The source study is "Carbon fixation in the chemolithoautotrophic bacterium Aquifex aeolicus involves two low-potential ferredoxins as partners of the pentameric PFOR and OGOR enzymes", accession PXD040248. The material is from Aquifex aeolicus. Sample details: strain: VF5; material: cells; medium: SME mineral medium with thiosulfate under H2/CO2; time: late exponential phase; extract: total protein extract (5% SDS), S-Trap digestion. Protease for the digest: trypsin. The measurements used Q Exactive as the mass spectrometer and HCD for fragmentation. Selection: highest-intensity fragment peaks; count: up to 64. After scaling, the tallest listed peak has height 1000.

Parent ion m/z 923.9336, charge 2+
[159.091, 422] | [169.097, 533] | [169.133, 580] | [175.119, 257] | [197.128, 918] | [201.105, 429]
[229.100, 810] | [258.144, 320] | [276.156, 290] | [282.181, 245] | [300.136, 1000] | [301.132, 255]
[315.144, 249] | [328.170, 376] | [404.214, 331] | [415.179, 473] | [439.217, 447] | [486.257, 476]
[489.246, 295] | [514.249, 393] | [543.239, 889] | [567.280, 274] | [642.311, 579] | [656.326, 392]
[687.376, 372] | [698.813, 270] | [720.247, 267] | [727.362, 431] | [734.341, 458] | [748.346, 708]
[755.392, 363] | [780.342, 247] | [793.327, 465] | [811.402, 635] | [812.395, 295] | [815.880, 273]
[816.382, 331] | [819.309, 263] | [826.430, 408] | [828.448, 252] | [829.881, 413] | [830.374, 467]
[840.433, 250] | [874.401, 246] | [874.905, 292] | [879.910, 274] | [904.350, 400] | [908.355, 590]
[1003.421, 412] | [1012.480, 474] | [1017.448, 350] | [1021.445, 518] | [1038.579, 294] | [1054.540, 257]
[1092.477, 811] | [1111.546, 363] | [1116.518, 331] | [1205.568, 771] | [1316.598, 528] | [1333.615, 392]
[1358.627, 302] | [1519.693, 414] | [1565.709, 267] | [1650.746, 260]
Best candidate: VPMWQLAIDSGC[+57.0215]HYVA
Probability correct: 99%
Mods: carbamidomethylation on C12
Formula: C83H123N21O23S2
Error: -0.8 ppm
Explained intensity: 60%
Cleavages seen: 12 of 15
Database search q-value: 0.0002
Species: Aquifex aeolicus
Precursor neutral mass: 1845.853 Da
Explained peaks:
[159.091, 422] imm W | [169.097, 533] unassigned | [169.133, 580] a2 | [175.119, 257] unassigned | [197.128, 918] b2 | [201.105, 429] PM-CO internal
[229.100, 810] PM internal | [258.144, 320] unassigned | [276.156, 290] unassigned | [282.181, 245] unassigned | [300.136, 1000] unassigned | [301.132, 255] HY internal
[315.144, 249] WQ internal | [328.170, 376] b3 | [404.214, 331] unassigned | [415.179, 473] PMW internal | [439.217, 447] unassigned | [486.257, 476] a4
[489.246, 295] y4 | [514.249, 393] b4 | [543.239, 889] PMWQ internal | [567.280, 274] unassigned | [642.311, 579] b5 | [656.326, 392] PMWQL internal
[687.376, 372] unassigned | [698.813, 270] unassigned | [720.247, 267] unassigned | [727.362, 431] PMWQLA internal | [734.341, 458] unassigned | [748.346, 708] b13++
[755.392, 363] b6 | [780.342, 247] unassigned | [793.327, 465] y7 | [811.402, 635] unassigned | [812.395, 295] unassigned | [815.880, 273] unassigned
[816.382, 331] unassigned | [819.309, 263] unassigned | [826.430, 408] b7 | [828.448, 252] unassigned | [829.881, 413] b14++ | [830.374, 467] unassigned
[840.433, 250] unassigned | [874.401, 246] y15++ | [874.905, 292] y15++ isotope | [879.910, 274] unassigned | [904.350, 400] unassigned | [908.355, 590] y8
[1003.421, 412] y9-H2O | [1012.480, 474] unassigned | [1017.448, 350] unassigned | [1021.445, 518] y9 | [1038.579, 294] unassigned | [1054.540, 257] b9
[1092.477, 811] y10 | [1111.546, 363] unassigned | [1116.518, 331] unassigned | [1205.568, 771] y11 | [1316.598, 528] y12-NH3 | [1333.615, 392] y12
[1358.627, 302] b12 | [1519.693, 414] y13 | [1565.709, 267] unassigned | [1650.746, 260] y14